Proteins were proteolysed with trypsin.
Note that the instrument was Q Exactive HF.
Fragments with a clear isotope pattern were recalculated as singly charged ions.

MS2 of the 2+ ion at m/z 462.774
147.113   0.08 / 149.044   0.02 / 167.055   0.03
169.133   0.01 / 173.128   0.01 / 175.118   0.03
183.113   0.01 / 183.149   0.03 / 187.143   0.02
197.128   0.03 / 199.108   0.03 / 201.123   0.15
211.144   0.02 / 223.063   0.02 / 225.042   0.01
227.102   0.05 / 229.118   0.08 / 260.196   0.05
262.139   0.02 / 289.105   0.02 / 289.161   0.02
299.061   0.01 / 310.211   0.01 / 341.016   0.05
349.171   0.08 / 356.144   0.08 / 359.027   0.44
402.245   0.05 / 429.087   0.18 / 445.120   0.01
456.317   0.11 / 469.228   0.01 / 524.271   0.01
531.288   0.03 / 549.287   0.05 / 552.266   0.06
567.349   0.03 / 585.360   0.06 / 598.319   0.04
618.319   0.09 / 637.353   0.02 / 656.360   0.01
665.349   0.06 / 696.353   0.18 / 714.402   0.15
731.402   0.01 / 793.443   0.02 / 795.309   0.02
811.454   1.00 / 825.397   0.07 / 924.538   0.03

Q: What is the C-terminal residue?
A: K (lysine).

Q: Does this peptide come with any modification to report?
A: Negative.

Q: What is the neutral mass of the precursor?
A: Using (m/z − 1.00728) × 2, the mass is 923.533 Da.

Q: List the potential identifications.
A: LPEEPVLK
Reliability: secure, 99%

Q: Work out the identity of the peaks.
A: {"147.113": "y1", "169.133": "int. PV-CO", "183.149": "a2", "197.128": "int. PV", "199.108": "int. PE-CO", "211.144": "b2", "227.102": "int. PE", "260.196": "y2", "310.211": "int. PVL", "356.144": "int. PEE", "456.317": "y4", "469.228": "b4", "552.266": "int. PEEPV", "567.349": "y5-H2O", "585.360": "y5", "637.353": "a6", "665.349": "b6", "714.402": "y6", "793.443": "y7-H2O", "811.454": "y7", "924.538": "prec"}